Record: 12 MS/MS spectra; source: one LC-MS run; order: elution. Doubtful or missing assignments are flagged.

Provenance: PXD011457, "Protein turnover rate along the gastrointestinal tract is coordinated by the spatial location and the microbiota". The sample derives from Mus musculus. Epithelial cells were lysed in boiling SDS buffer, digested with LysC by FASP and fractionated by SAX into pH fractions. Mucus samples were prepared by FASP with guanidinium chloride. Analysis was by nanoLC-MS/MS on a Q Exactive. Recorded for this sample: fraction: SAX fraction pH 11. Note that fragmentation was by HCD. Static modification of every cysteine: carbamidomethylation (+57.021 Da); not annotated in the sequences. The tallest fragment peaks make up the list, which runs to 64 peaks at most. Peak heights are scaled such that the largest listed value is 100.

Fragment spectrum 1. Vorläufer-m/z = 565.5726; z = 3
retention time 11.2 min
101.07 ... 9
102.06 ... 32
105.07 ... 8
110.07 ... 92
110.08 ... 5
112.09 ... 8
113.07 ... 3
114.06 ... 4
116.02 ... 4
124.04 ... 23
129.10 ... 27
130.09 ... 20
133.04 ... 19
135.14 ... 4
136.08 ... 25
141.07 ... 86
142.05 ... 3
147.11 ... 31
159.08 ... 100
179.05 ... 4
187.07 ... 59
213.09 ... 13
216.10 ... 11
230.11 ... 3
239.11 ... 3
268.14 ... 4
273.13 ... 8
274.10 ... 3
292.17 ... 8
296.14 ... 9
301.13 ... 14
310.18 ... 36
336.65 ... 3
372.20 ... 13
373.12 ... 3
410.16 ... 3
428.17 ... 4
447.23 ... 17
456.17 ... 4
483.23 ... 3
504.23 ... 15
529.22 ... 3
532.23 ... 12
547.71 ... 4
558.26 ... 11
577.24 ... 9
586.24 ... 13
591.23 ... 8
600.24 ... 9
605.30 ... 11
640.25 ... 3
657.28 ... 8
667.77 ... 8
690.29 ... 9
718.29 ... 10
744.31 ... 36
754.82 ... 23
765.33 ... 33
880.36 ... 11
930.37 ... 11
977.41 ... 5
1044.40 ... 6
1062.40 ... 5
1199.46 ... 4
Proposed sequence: GESQRCPN(deam)CGTHYK
Assignment confidence: high, 99%
Molecular formula: C67H103N23O25S2 | Monoisotopic mass: 1693.6937 Da | Order not shown by the fragments: G1-E2, Q4-R5, G10-T11
Explained peaks: 101.07 Q immonium; 102.06 E immonium; 110.07 H immonium; 112.09 R-NH3 immonium; 129.10 y1-H2O; 130.09 y1-NH3; 133.04 C(cam) immonium; 136.08 Y immonium; 147.11 y1; 159.08 a2; 187.07 b2; 213.09 internal PN(deam); 216.10 internal SQ; 239.11 internal TH; 273.13 internal HY-CO; 274.10 b3; 292.17 y2-H2O; 296.14 internal GTH; 301.13 internal HY; 310.18 y2; 372.20 internal SQR; 373.12 internal CPN(deam); 447.23 y3; 456.17 internal CGTH; 529.22 internal RCPN(deam); 532.23 internal SQRC; 558.26 b5; 605.30 y5; 690.29 a6; 718.29 b6; 754.82 y12^2; 765.33 y6; 880.36 y7; 930.37 b8; 977.41 y8

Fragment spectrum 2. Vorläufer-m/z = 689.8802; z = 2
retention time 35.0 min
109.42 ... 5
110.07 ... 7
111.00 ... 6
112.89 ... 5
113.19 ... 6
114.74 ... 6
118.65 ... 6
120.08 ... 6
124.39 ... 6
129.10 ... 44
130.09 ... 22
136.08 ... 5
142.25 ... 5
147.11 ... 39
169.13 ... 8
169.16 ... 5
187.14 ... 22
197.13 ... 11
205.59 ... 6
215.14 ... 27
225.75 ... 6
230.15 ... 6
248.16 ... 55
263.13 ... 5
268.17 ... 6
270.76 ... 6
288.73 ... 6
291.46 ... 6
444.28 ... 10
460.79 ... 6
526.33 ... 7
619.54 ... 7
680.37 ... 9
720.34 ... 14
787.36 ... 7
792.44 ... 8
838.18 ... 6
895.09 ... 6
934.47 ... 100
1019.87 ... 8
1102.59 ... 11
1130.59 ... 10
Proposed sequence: ITASARGYNPVTK at M+1
Assignment confidence: medium, 80%
Explained peaks: 129.10 y1-H2O; 130.09 y1-NH3; 136.08 Y immonium; 147.11 y1; 187.14 a2; 197.13 b2-H2O; 215.14 b2; 230.15 y2-H2O; 248.16 y2; 268.17 b3-H2O; 444.28 y4; 680.37 precursor-H2O^2; 934.47 b9; 1130.59 b11

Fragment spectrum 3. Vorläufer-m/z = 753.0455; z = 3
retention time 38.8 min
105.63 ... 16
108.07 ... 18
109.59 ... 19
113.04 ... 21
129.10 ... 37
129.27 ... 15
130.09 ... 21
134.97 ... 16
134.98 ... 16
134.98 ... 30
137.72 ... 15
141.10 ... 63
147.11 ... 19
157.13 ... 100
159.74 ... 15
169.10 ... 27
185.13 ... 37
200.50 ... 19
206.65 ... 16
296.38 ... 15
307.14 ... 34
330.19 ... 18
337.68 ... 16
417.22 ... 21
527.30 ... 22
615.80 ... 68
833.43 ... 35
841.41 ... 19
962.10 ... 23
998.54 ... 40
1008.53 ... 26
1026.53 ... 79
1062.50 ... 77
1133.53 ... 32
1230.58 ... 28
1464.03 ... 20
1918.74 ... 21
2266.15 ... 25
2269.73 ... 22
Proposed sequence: ALVARQENGSPAGGDARGLECK at M+1
Assignment confidence: fairly high, 90%
Molecular formula: C91H154N32O33S | Monoisotopic mass: 2255.1077 Da | Order not shown by the fragments: A1-L2, V3-S10, G13-D15, A16-E20
Explained peaks: 129.10 y1-H2O; 130.09 y1-NH3; 141.10 internal PA-CO; 147.11 y1; 157.13 a2; 169.10 internal PA; 185.13 b2; 307.14 y2; 417.22 y7^2; 615.80 y12^2; 833.43 y7; 998.54 a10; 1008.53 b10-H2O; 1026.53 b10; 1062.50 y10; 1133.53 y11; 1230.58 y12

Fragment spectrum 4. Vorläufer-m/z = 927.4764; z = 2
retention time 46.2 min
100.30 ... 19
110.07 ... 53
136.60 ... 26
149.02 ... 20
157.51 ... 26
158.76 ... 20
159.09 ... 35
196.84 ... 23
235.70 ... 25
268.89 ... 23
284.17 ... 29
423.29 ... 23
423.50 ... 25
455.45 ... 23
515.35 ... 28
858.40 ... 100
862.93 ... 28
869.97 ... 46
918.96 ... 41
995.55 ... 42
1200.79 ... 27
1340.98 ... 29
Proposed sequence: DLQTREDIRNAAWHK at M+1
Assignment confidence: low, 60%
Explained peaks: 110.07 H immonium; 159.09 W immonium; 284.17 y2; 858.40 b7; 995.55 y8

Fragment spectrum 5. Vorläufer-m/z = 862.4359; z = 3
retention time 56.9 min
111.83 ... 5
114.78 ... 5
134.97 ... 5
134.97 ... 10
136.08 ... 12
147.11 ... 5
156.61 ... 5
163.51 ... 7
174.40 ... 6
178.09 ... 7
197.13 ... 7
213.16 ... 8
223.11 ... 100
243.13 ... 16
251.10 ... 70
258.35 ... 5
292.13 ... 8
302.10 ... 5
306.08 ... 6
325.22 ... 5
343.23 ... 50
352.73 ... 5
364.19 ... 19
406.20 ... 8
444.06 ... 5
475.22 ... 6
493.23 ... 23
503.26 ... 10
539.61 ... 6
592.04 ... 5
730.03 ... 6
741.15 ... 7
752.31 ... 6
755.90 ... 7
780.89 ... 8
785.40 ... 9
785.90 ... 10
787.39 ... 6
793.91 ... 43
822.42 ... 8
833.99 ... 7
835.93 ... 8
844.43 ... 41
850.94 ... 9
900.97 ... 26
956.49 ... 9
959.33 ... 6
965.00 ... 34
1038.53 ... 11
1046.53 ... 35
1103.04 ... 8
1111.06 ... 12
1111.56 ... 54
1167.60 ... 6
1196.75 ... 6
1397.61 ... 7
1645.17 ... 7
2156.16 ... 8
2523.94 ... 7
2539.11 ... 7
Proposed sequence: SYIEYQLTPTNTNRSVNHRYK at M+1
Assignment confidence: fairly high, 90%
Molecular formula: C113H174N34O36 | Monoisotopic mass: 2583.2830 Da | Order not shown by the fragments: S1-Y2, P9-Y20
Explained peaks: 136.08 Y immonium; 147.11 y1; 223.11 a2; 243.13 internal IE; 251.10 b2; 292.13 internal YQ; 364.19 b3; 406.20 internal YIE; 475.22 b4-H2O; 493.23 b4; 785.40 y13-NH3^2; 785.90 y13-NH3^2 13C; 793.91 y13^2; 844.43 y14^2; 900.97 y15^2; 956.49 y16-NH3^2; 965.00 y16^2; 1046.53 y17^2; 1111.06 y18^2; 1111.56 y18^2 13C; 1167.60 y19^2

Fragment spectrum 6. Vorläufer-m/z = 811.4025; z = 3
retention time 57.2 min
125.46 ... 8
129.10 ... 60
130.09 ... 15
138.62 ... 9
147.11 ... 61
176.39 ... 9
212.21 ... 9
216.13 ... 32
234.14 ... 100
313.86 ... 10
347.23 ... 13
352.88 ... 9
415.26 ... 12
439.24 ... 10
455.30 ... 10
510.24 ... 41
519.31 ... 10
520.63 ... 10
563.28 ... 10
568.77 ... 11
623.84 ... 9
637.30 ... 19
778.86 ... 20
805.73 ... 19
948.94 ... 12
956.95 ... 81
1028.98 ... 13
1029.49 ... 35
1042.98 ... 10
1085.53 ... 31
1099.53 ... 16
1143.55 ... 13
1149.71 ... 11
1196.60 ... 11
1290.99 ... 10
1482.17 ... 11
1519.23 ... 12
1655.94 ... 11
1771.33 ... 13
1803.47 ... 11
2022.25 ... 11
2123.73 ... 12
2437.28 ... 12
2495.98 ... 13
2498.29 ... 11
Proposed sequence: RYTCEQAARHPWIAGDTALSK at M+1
Assignment confidence: fairly high, 90%
Molecular formula: C105H163N33O32S | Monoisotopic mass: 2430.1863 Da | Order not shown by the fragments: R1-R9, P11-W12, I13-D16, T17-A18
Explained peaks: 129.10 y1-H2O; 130.09 y1-NH3; 147.11 y1; 216.13 y2-H2O; 234.14 y2; 347.23 y3; 519.31 y5; 568.77 b9^2; 637.30 b10^2; 778.86 b12^2; 956.95 b16^2; 1042.98 b18^2; 1099.53 b19^2

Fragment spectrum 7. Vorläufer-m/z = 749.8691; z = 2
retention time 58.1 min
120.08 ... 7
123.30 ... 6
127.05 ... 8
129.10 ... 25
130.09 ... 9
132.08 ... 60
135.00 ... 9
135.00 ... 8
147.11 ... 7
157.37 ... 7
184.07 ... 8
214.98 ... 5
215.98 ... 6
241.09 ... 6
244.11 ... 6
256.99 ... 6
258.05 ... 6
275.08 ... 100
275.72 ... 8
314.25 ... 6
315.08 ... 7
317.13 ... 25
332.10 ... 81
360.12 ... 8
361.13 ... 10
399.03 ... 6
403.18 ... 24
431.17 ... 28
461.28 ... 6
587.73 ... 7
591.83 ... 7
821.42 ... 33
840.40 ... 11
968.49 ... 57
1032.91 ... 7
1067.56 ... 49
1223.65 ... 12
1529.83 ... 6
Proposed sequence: NCGVVFSSGRTWK at M+1
Assignment confidence: high, 99%
Molecular formula: C65H100N20O19S | Monoisotopic mass: 1496.7194 Da | Order not shown by the fragments: N1-C2, S7-W12
Explained peaks: 120.08 F immonium; 129.10 y1-H2O; 130.09 y1-NH3; 147.11 y1; 258.05 b2-NH3; 275.08 b2; 315.08 b3-NH3; 317.13 internal CGV; 332.10 b3; 403.18 a4; 431.17 b4; 821.42 y7; 968.49 y8; 1067.56 y9; 1223.65 y11

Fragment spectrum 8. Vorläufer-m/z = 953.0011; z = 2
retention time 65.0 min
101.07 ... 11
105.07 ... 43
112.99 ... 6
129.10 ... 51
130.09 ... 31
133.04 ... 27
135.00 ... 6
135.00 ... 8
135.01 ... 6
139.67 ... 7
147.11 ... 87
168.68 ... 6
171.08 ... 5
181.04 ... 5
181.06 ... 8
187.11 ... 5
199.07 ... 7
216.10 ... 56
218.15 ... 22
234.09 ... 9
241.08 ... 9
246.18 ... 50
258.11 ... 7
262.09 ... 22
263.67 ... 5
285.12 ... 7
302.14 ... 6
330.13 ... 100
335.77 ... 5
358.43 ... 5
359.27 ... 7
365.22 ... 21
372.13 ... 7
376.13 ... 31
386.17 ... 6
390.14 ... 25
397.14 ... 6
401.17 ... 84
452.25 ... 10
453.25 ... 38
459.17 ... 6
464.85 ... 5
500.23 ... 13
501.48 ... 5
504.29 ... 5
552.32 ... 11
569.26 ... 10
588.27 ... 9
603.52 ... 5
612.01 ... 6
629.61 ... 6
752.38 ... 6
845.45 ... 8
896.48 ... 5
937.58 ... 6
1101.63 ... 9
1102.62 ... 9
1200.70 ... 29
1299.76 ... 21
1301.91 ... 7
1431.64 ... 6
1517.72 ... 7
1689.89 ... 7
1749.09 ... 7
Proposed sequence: SQCTQVVQERESLLVK at M+1
Assignment confidence: high, 98%
Molecular formula: C79H138N24O28S | Monoisotopic mass: 1902.9833 Da | Order not shown by the fragments: S1-Q2, T4-Q5, Q8-L13
Explained peaks: 101.07 Q immonium; 129.10 y1-H2O; 130.09 y1-NH3; 133.04 C(cam) immonium; 147.11 y1; 199.07 b2-NH3; 216.10 b2; 246.18 y2; 359.27 y3; 372.13 internal QCT-H2O; 376.13 b3; 390.14 internal QCT; 459.17 b4-H2O; 1101.63 y9; 1102.62 y9 13C; 1200.70 y10; 1299.76 y11

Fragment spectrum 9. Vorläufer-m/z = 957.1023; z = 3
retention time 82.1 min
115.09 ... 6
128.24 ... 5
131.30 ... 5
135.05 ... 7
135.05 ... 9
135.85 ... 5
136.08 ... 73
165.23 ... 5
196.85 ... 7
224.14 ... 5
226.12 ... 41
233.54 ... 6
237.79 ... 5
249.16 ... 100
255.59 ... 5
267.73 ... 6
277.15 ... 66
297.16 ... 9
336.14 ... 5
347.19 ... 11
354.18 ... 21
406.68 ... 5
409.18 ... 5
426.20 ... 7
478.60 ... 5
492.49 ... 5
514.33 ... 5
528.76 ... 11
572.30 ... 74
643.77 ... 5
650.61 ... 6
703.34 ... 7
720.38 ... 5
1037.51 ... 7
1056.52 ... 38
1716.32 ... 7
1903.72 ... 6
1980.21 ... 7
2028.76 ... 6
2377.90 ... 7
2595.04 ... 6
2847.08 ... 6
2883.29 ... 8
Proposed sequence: YLLNCDNMRCSVNATPQQMPQAEK at M+1
Assignment confidence: low, 60%
Explained peaks: 136.08 Y immonium; 226.12 internal PQ; 249.16 a2; 277.15 b2; 297.16 internal PQA; 347.19 y3; 354.18 internal PQQ; 426.20 internal PQAE; 528.76 y9^2; 572.30 y5; 703.34 y6; 1056.52 y9

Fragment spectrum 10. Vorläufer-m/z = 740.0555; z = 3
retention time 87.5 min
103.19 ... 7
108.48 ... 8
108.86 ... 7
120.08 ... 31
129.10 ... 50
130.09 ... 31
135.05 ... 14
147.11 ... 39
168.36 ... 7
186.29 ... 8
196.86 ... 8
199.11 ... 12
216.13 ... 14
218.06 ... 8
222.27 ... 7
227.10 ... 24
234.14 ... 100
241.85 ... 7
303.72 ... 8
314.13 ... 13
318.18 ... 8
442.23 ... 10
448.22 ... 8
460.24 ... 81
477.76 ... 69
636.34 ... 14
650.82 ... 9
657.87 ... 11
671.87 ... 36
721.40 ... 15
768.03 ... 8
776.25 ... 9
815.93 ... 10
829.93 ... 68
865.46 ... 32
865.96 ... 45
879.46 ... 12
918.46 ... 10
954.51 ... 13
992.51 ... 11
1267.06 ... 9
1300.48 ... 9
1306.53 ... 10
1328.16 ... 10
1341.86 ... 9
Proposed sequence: VNDRRVVDGIFAVCGVPESK at M+1
Assignment confidence: fairly high, 90%
Molecular formula: C95H157N29O30S | Monoisotopic mass: 2216.1372 Da | Order not shown by the fragments: V1-D8, G9-F11, C14-G15, P17-E18
Explained peaks: 120.08 F immonium; 129.10 y1-H2O; 130.09 y1-NH3; 147.11 y1; 199.11 internal PE-CO; 216.13 y2-H2O; 218.06 internal CG; 227.10 internal PE; 234.14 y2; 314.13 internal PES; 318.18 internal GIF; 442.23 y4-H2O; 460.24 y4; 477.76 b8^2; 636.34 b11^2; 671.87 b12^2; 721.40 b13^2; 829.93 b15^2; 879.46 b16^2; 954.51 b8; 992.51 b18^2

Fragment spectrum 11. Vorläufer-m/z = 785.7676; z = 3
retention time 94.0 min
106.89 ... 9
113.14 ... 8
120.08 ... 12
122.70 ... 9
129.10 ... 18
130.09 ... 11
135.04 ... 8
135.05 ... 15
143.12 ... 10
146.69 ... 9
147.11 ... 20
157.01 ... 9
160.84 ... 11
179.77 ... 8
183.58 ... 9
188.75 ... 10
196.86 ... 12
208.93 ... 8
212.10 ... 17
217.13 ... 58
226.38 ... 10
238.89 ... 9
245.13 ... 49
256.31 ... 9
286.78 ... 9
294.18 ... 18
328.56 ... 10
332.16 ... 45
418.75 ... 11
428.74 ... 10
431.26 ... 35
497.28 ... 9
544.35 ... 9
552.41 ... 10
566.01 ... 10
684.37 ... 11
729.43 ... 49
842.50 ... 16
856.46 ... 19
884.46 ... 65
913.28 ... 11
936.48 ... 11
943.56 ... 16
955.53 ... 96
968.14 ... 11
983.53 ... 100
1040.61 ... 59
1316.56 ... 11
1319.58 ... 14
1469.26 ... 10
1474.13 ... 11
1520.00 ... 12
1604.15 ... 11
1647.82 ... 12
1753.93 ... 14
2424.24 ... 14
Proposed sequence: AEGIARSAGAVPFSPTLGQIGGAVK at M+1
Assignment confidence: fairly high, 90%
Molecular formula: C104H172N30O32 | Monoisotopic mass: 2353.2754 Da | Order not shown by the fragments: A1-A10, P12-S14, G18-Q19, G21-V24
Explained peaks: 120.08 F immonium; 129.10 y1-H2O; 130.09 y1-NH3; 147.11 y1; 332.16 internal PFS; 431.26 y5; 544.35 y6; 729.43 y8; 842.50 y9; 856.46 a10; 884.46 b10; 943.56 y10; 955.53 a11; 983.53 b11; 1040.61 y11

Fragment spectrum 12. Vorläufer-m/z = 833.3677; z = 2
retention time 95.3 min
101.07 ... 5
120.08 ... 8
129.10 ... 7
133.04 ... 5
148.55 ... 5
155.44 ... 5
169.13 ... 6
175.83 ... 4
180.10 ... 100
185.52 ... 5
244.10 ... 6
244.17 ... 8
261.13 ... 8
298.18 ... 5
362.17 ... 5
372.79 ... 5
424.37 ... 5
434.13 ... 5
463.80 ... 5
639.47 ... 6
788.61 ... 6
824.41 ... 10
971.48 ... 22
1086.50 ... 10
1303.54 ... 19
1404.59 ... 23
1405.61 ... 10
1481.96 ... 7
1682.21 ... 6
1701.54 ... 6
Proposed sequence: IM(ox)TGCDFTFRCQI at M+1
Assignment confidence: low, 60%
Lower-ranked matches: LM(ox)TGCDFTFRCQI at M+1, very low, 25%
The sequence fits with Ile and with Leu.
Explained peaks for the first candidate: 101.07 Q immonium; 120.08 F immonium; 133.04 C(cam) immonium; 261.13 b2; 298.18 b3-CH4SO; 362.17 b3; 434.13 internal TGCD; 824.41 y6; 971.48 y7; 1086.50 y8; 1303.54 y10; 1404.59 y11